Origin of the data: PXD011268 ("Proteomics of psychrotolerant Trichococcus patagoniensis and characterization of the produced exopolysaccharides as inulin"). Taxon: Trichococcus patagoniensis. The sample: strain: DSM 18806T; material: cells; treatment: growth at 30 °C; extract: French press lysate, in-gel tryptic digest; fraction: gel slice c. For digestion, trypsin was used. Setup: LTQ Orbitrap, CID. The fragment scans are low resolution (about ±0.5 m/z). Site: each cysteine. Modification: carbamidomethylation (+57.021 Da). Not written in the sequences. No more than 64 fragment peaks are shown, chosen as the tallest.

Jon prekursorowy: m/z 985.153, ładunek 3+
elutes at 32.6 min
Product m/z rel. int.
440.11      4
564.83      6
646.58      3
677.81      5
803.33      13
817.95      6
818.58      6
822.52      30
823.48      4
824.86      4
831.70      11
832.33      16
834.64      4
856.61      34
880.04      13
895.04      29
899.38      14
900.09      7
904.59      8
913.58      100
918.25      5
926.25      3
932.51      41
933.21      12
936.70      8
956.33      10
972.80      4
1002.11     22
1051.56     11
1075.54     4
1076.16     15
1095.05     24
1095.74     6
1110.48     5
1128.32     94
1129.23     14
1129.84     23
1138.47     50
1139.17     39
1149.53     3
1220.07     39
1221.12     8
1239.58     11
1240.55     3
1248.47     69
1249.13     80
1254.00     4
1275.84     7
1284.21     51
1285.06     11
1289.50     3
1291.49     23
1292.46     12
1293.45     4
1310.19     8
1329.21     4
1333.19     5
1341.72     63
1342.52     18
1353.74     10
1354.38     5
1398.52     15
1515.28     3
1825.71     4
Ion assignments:
b5-H2O: 440.11
y10++: 564.83
y7: 803.33
y14++: 822.52
b16++: 832.33
y23+++: 856.61
y15++: 880.04
y24+++: 895.04
b17-H2O++: 904.59
b17++: 913.58
y8: 918.25
y25+++: 932.51
b10-H2O: 933.21
y16++ or b26+++: 936.70
y26+++: 956.33
y17++: 1002.11
y18++: 1051.56
b20++: 1076.16
y19++: 1095.05
y10-H2O: 1110.48
y10: 1128.32
y10 isotope: 1129.23
y20-H2O++ or y20-NH3++: 1129.84
y20++: 1138.47
y21++: 1220.07
y22-H2O++: 1239.58
y22++: 1248.47
b23++: 1254.00
y23++: 1284.21
b24++: 1289.50
y11: 1291.49
y11 isotope: 1292.46
y24++: 1341.72
b25++: 1353.74
y25++: 1398.52
b17: 1825.71
ID: SAIDAGYSSVMIDKSHYPIDENIAQTK
Reliability: 99%
Formula: C128H201N33O45S
Calculated monoisotopic mass: 2952.4175 Da
Share of listed intensity explained: 76%
Bonds covered: 19 of 26
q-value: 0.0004
Order not shown by the fragments: M11-I12, K14-H16, P18-I19, E21-I23, T26-K27